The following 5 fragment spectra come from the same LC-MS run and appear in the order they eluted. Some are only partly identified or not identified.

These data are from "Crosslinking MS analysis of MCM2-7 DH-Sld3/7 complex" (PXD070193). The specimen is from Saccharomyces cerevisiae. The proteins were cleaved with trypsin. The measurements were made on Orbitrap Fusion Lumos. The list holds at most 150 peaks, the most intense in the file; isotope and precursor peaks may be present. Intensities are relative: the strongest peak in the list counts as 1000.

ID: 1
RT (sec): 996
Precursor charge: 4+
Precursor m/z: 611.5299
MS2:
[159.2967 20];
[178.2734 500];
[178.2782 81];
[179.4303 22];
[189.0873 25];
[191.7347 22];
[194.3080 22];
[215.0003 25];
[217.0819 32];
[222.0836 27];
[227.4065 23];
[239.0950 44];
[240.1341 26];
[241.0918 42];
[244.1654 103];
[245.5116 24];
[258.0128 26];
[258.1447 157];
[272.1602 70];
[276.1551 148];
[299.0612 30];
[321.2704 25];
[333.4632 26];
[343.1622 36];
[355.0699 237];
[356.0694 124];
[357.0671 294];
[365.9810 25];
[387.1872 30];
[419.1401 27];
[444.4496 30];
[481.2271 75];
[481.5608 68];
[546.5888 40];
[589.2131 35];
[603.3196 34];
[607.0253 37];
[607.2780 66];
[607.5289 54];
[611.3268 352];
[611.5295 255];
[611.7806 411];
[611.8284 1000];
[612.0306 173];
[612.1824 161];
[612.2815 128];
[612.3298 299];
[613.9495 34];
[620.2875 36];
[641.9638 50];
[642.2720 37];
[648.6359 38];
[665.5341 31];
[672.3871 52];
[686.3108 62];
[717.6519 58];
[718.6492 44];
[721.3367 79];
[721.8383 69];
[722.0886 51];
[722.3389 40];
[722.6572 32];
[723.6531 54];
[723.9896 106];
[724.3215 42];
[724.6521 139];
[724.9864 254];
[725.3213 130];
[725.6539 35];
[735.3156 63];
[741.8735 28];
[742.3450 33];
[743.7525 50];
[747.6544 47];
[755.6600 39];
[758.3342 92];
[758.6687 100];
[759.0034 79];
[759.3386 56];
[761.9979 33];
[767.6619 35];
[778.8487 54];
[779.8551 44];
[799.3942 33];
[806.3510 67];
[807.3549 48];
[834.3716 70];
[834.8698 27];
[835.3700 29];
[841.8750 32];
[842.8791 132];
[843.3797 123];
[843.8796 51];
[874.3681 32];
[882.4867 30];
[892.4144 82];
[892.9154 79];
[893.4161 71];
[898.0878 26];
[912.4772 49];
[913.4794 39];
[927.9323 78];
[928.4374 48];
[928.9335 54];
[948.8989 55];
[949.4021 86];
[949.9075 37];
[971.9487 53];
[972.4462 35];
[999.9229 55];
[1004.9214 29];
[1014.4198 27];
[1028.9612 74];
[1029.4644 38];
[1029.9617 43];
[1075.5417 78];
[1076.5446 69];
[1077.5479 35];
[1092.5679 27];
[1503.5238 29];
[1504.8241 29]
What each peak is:
244.17: a2
258.14: y2-H2O
272.16: b2
276.16: y2
343.16: internal VQD
387.19: b3
419.14: internal TDDS
481.23: y12(3+)
481.56: y12(3+)+i
546.59: b14(3+)
607.03: parent-H2O(4+)
607.28: parent-NH3(4+)
607.53: parent-NH3(4+)+i
611.53: parent(4+)
611.78: parent(4+)+i
612.03: parent(4+)+2i
612.28: parent(4+)+3i
620.29: y5
642.27: b6-H2O
686.31: y18(3+)
721.34: y12(2+)
721.84: y12(2+)+i
722.34: y12(2+)+2i
724.65: y19(3+)
724.99: y19(3+)+i
725.32: y19(3+)+2i
725.65: y19(3+)+3i
735.32: y6
758.33: y20(3+)
758.67: y20(3+)+i
759.00: y20(3+)+2i
759.34: y20(3+)+3i
778.85: y13(2+)
806.35: y7
807.35: y7+i
834.37: y14-NH3(2+)
834.87: y14-NH3(2+)+i
835.37: y14-NH3(2+)+2i
842.88: y14(2+)
843.38: y14(2+)+i
843.88: y14(2+)+2i
892.41: y15(2+)
892.92: y15(2+)+i
893.42: y15(2+)+2i
927.93: y16(2+)
928.44: y16(2+)+i
928.93: y16(2+)+2i
1028.96: y18(2+)
1029.46: y18(2+)+i
1029.96: y18(2+)+2i
Possible sequences:
- K(ac)TDDSAVQDVRNEHADQTDEK: 0.85
- (ac)-KTDDSAVQDVRNEHADQTDEK: 0.05

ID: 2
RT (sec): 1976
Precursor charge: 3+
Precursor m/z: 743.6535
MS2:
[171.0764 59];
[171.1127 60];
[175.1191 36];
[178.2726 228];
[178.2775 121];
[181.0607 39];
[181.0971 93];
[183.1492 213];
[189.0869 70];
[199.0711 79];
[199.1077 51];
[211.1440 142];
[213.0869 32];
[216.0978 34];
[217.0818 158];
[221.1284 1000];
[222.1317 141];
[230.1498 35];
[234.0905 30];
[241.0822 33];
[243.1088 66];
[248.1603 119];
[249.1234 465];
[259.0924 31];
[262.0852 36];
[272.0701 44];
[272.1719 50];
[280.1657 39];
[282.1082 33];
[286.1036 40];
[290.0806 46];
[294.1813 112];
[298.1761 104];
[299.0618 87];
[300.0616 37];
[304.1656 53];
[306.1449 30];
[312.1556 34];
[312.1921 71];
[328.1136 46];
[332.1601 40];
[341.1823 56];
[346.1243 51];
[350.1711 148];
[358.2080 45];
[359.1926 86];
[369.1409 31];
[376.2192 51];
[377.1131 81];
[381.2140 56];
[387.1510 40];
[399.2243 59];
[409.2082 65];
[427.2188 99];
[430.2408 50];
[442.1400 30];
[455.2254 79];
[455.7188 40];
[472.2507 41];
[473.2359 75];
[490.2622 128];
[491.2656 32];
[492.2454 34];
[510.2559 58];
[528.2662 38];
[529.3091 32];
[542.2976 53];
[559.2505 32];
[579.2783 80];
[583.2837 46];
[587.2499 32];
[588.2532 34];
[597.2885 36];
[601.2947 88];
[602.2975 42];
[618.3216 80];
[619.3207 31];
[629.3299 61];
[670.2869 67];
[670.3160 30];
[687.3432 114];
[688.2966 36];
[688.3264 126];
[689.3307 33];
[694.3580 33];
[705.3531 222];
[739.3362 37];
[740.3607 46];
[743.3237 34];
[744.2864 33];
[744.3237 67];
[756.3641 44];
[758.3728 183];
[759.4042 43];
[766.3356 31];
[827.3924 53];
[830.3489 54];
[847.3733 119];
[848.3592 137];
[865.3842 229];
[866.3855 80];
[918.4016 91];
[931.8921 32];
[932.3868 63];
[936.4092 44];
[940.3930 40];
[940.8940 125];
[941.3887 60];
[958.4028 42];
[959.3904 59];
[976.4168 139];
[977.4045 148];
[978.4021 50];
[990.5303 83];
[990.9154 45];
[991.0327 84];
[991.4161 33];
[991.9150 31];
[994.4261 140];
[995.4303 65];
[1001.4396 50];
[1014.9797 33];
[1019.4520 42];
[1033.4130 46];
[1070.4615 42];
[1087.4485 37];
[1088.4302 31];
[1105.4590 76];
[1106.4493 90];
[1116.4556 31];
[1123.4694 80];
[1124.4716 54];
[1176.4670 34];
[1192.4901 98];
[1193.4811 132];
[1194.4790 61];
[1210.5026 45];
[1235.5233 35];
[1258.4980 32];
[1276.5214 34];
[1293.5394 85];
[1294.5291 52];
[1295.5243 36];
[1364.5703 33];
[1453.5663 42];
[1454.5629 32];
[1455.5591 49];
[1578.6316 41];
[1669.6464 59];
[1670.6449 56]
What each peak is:
171.08: internal T(-h2o)S
171.11: internal TP-CO
181.10: internal TP-H2O
183.15: internal PL-CO
189.09: internal SE-CO
199.07: internal SE-H2O
199.11: internal TP
211.14: internal PL
216.10: internal SQ
217.08: internal SE
221.13: a2
222.13: a2+i
230.15: y2-H2O
241.08: internal EE-H2O
243.11: internal QN
248.16: y2
249.12: b2
259.09: internal EE
262.09: internal EC(cam)-CO
272.07: internal EC(cam)-H2O
280.17: internal PLS-H2O
290.08: internal EC(cam)
294.18: internal TPL-H2O
298.18: internal PLS
312.19: internal TPL
328.11: internal SEE-H2O
332.16: b3-H2O
346.12: internal SEE
350.17: b3
358.21: y3-H2O
359.19: y3-NH3
376.22: y3
377.11: internal SEC(cam)
399.22: internal TPLS
427.22: internal PLSE
472.25: y4-H2O
473.24: y4-NH3
490.26: y4
491.27: y4+i
542.30: b5-H2O
587.25: internal PLSEC(cam)
601.29: y5-NH3
602.30: y5-NH3+i
618.32: y5
619.32: y5+i
629.33: b6-H2O
670.29: internal PLSEC(cam)T(-h2o)
687.34: y6-H2O
688.33: y6-NH3
689.33: y6-NH3+i
705.35: y6
758.37: b7-H2O
847.37: y7-H2O
848.36: y7-NH3
865.38: y7
866.39: y7+i
918.40: b8-H2O
936.41: b8
940.39: y16(2+)
976.42: y8-H2O
977.40: y8-NH3
978.40: y8-NH3+i
990.92: y17(2+)
991.42: y17(2+)+i
991.92: y17(2+)+2i
994.43: y8
995.43: y8+i
1001.44: b9-H2O
1019.45: b9
1105.46: y9-H2O
1106.45: y9-NH3
1123.47: y9
1124.47: y9+i
1192.49: y10-H2O
1193.48: y10-NH3
1194.48: y10-NH3+i
1210.50: y10
1235.52: b11
1276.52: y11-NH3
1293.54: y11
1364.57: b12
1453.57: y12
1454.56: y12+i
1455.56: y12+2i
1669.65: y14
1670.64: y14+i
Possible sequences:
- TFTPLSEC(cam)T(-h2o)SEEC(cam)SQNQTK: 0.55
- TFTPLSE(-h2o)C(cam)TSEEC(cam)SQNQTK: 0.15
- TFTPLS(-h2o)EC(cam)TSEEC(cam)SQNQTK: 0.15

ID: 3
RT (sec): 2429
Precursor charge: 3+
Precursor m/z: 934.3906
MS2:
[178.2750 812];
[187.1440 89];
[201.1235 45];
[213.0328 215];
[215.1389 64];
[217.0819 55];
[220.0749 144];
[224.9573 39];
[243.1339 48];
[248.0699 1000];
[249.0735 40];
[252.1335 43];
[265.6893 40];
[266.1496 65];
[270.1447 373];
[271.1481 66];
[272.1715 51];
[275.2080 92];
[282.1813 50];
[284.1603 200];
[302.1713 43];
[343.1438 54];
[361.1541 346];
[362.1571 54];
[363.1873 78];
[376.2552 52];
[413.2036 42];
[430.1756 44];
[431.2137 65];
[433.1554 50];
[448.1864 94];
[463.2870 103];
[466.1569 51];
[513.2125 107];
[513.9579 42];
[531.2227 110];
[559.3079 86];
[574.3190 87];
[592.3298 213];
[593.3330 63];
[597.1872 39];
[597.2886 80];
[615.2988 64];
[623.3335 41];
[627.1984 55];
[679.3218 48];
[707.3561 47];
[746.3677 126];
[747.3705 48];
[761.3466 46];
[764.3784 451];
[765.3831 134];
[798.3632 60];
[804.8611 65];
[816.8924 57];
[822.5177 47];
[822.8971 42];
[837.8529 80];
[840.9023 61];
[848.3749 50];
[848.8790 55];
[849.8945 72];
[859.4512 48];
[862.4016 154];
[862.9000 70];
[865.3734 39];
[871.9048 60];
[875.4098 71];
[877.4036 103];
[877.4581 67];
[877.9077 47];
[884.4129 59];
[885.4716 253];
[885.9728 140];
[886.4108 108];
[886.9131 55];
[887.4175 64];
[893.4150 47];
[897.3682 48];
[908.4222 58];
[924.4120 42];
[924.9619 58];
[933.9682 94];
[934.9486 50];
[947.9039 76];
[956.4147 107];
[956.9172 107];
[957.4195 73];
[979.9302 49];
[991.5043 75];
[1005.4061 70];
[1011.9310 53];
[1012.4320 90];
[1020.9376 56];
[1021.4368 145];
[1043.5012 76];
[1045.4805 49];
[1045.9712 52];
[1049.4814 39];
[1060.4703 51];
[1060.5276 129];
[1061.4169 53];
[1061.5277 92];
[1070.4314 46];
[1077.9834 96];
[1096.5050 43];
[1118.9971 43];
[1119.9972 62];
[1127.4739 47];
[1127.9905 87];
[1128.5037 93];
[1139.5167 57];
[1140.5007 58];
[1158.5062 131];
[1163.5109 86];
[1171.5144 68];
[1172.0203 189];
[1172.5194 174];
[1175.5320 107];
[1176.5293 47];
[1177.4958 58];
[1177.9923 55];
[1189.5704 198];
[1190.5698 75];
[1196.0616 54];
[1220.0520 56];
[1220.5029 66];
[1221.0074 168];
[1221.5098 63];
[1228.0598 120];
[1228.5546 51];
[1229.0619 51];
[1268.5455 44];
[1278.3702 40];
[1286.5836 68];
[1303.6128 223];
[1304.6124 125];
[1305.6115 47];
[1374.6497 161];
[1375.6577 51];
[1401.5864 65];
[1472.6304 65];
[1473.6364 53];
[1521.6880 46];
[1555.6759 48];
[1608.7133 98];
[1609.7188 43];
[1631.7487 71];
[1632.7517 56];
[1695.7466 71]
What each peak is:
187.14: internal TI-CO
201.12: internal LS
215.14: internal TI
217.08: internal ES
220.07: a2
243.13: internal IE
248.07: b2
249.07: b2+i
275.21: y2
284.16: internal LST-H2O
302.17: internal LST
343.14: b3-H2O
361.15: b3
362.16: b3+i
376.26: y3
430.18: b4-H2O
431.21: internal STIE
433.16: internal ESES
448.19: b4
463.29: y4
531.22: b5-H2O
574.32: y5-H2O
592.33: y5
593.33: y5+i
707.36: y6
746.37: y7-H2O
747.37: y7-H2O+i
761.35: y14-H3PO4(2+)
764.38: y7
765.38: y7+i
804.86: y15-H3PO4(2+)
848.37: y16-H3PO4(2+)
848.88: y16-H3PO4(2+)+i
859.45: y8-H2O
877.46: y8
897.37: y16(2+)
956.41: y18-H3PO4(2+)
956.92: y18-H3PO4(2+)+i
957.42: y18-H3PO4(2+)+2i
991.50: y9
1005.41: y18(2+)
1020.94: y19-H3PO4(2+)
1021.44: y19-H3PO4(2+)+i
1060.53: y10-H3PO4
1061.42: y19-NH3(2+)
1061.53: y10-H3PO4+i
1140.50: y10-H2O
1158.51: y10
1171.51: y22-H3PO4(2+)
1172.02: y22-H3PO4(2+)+i
1172.52: y22-H3PO4(2+)+2i
1189.57: y11-H3PO4
1190.57: y11-H3PO4+i
1220.50: y22(2+)
1221.01: y22(2+)+i
1221.51: y22(2+)+2i
1228.06: y23-H3PO4(2+)
1228.55: y23-H3PO4(2+)+i
1229.06: y23-H3PO4(2+)+2i
1268.55: y23-NH3(2+)
1303.61: y12-H3PO4
1304.61: y12-H3PO4+i
1305.61: y12-H3PO4+2i
1374.65: y13-H3PO4
1375.66: y13-H3PO4+i
1401.59: y12
1472.63: y13
1473.64: y13+i
1521.69: y14-H3PO4
1608.71: y15-H3PO4
1609.72: y15-H3PO4+i
1695.75: y16-H3PO4
Possible sequences:
- SC(cam)LSTIESESSM(ox)ANES(ph)NIGDESTKK with an M+1 precursor: 0.99

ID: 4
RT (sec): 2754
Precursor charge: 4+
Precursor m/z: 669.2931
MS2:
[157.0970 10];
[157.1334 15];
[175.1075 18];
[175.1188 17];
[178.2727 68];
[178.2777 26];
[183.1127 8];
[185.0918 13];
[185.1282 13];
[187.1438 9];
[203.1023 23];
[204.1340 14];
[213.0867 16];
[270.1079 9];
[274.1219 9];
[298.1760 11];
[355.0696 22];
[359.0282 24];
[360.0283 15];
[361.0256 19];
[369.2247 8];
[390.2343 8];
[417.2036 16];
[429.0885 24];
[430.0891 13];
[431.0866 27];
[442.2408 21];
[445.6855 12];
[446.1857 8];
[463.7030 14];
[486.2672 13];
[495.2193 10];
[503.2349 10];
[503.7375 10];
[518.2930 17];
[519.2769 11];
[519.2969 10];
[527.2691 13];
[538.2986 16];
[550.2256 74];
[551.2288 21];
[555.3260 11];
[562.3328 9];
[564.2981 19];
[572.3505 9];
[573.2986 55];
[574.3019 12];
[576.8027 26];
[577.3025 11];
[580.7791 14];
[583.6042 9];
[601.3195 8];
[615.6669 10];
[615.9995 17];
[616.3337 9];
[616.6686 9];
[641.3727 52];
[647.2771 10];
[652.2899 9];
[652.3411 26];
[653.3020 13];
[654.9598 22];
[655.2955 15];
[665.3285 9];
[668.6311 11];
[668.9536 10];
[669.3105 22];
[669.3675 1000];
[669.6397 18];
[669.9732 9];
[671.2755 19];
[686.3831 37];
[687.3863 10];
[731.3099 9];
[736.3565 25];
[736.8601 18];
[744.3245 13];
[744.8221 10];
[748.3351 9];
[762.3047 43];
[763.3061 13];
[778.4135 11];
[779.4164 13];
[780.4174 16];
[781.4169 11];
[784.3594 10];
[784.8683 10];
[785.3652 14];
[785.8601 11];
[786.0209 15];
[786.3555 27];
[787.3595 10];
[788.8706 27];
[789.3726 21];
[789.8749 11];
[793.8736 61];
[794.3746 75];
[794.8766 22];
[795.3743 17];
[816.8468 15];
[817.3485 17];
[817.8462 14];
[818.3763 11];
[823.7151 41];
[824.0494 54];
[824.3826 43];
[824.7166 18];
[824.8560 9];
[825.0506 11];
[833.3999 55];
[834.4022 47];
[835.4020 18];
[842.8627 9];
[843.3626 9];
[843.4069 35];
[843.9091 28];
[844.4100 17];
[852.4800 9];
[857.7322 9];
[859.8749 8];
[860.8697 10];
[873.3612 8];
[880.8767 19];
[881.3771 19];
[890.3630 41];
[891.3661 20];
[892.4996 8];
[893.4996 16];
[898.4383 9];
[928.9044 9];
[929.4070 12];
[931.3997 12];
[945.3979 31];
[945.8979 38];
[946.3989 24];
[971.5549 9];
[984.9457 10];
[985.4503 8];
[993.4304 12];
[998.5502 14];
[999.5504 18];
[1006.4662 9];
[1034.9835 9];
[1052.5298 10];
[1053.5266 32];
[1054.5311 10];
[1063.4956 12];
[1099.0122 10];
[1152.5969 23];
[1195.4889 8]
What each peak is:
175.12: y1
445.69: b7(2+)
446.19: b7(2+)+i
486.27: y4-H3PO4
495.22: b8(2+)
550.23: b4
551.23: b4+i
573.30: y5-H3PO4
574.30: y5-H3PO4+i
647.28: b5
671.28: y5
686.38: y6-H3PO4
687.39: y6-H3PO4+i
736.36: y12-H3PO4(2+)
736.86: y12-H3PO4(2+)+i
762.30: b6
763.31: b6+i
784.36: y6
785.37: y6+i
793.87: y13-H3PO4(2+)
794.37: y13-H3PO4(2+)+i
794.88: y13-H3PO4(2+)+2i
795.37: y13-H3PO4(2+)+3i
816.85: b13(2+)
817.35: b13(2+)+i
817.85: b13(2+)+2i
842.86: y13(2+)
843.36: y13(2+)+i
843.41: y14-H3PO4(2+)
843.91: y14-H3PO4(2+)+i
844.41: y14-H3PO4(2+)+2i
880.88: b14(2+)
881.38: b14(2+)+i
890.36: b7
891.37: b7+i
945.40: b15(2+)
945.90: b15(2+)+i
946.40: b15(2+)+2i
993.43: b16-NH3(2+)
Possible sequences:
- DRYDPDQVDDREQQELSLS(ph)ER with an M+1 precursor: 0.75
- DRYDPDQVDDREQQELS(ph)LSER with an M+1 precursor: 0.20

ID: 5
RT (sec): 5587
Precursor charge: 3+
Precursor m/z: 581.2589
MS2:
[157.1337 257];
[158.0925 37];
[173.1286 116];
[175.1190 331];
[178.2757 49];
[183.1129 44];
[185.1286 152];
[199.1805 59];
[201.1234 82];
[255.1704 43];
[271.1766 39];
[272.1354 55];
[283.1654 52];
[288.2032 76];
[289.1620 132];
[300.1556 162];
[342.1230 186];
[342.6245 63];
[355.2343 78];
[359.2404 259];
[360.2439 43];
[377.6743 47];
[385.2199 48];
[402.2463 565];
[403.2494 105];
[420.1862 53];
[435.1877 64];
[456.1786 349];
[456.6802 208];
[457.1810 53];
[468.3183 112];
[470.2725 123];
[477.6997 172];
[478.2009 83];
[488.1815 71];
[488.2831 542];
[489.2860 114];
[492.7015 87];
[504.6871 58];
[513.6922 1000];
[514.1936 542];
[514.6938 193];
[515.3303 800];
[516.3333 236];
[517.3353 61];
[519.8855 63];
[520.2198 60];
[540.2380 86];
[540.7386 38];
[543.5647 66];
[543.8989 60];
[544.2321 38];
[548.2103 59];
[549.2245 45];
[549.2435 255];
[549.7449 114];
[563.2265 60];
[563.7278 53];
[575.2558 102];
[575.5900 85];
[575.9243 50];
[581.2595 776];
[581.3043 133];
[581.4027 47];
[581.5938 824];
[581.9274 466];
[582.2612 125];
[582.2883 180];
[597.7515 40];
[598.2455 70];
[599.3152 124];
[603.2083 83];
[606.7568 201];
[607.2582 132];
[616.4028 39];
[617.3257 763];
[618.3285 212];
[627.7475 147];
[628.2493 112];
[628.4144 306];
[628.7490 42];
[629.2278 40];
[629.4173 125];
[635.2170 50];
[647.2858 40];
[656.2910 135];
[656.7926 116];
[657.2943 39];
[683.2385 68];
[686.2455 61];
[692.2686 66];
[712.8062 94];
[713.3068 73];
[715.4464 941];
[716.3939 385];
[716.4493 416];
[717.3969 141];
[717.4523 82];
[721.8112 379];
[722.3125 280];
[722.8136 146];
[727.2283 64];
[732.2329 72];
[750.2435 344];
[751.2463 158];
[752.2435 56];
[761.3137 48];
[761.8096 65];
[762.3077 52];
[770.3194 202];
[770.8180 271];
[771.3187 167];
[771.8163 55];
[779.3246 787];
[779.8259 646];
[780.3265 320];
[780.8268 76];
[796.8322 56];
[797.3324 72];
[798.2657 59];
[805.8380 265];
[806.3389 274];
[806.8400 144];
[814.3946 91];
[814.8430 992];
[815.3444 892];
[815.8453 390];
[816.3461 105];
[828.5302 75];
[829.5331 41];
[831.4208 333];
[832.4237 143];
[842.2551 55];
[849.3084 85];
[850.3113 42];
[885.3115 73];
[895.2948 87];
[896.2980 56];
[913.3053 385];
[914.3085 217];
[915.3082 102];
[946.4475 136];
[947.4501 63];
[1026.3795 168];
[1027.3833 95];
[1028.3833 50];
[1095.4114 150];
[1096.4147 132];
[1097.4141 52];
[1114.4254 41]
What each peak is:
157.13: a2
158.09: y1-NH3
175.12: y1
185.13: b2
271.18: y2-NH3
288.20: y2
300.16: b3
359.24: y3
360.24: y3+i
470.27: y4-H2O
488.28: y4
489.29: y4+i
519.89: y13(3+)
520.22: y13(3+)+i
543.56: y14(3+)
543.90: y14(3+)+i
544.23: y14(3+)+2i
575.26: parent-H2O(3+)
575.59: parent-H2O(3+)+i
575.92: parent-H2O(3+)+2i
581.26: parent(3+)
581.59: parent(3+)+i
581.93: parent(3+)+2i
582.26: parent(3+)+3i
597.75: y10-H2O(2+)
598.25: y10-NH3(2+)
599.32: y5-H2O
606.76: y10(2+)
607.26: y10(2+)+i
617.33: y5
618.33: y5+i
647.29: y11-H2O(2+)
656.29: y11(2+)
656.79: y11(2+)+i
657.29: y11(2+)+2i
683.24: b6
712.81: y12-H2O(2+)
713.31: y12-H2O(2+)+i
716.39: y6
717.40: y6+i
721.81: y12(2+)
722.31: y12(2+)+i
722.81: y12(2+)+2i
770.32: y13-H2O(2+)
770.82: y13-NH3(2+)
771.32: y13-NH3(2+)+i
771.82: y13-NH3(2+)+2i
779.32: y13(2+)
779.83: y13(2+)+i
780.33: y13(2+)+2i
780.83: y13(2+)+3i
805.84: y14-H2O(2+)
806.34: y14-H2O(2+)+i
806.84: y14-H2O(2+)+2i
814.39: y7-NH3
814.84: y14(2+)
815.34: y14(2+)+i
815.85: y14(2+)+2i
816.35: y14(2+)+3i
831.42: y7
832.42: y7+i
946.45: y8
947.45: y8+i
1026.38: b9
1027.38: b9+i
1028.38: b9+2i
Possible sequences:
- LADMVDIDDVEEALR, carrying a calcium ion in place of two protons (+37.947 Da) at an undetermined site: 0.90